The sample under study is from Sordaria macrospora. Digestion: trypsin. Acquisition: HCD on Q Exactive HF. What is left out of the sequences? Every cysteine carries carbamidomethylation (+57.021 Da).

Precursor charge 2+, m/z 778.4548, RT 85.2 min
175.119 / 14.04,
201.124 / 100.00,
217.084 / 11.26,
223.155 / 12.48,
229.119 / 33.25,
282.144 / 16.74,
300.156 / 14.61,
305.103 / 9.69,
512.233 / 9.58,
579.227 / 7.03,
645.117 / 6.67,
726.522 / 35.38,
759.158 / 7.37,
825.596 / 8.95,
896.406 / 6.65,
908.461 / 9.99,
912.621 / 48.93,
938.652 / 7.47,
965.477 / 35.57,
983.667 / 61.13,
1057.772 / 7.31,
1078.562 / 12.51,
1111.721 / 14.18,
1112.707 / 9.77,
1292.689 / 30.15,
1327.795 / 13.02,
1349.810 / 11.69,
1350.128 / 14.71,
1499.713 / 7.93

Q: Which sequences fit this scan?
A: DIDTQASVIVLLLR, 0.99

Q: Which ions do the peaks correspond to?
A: 175.119 is y1+; 201.124 is a2+; 217.084 is internal DT; 229.119 is b2+; 726.522 is y6+; 825.596 is y7+; 912.621 is y8+; 983.667 is y9+; 1111.721 is y10+; 1327.795 is y12+

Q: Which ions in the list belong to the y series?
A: y1, y6, y7, y8, y9, y10 and y12.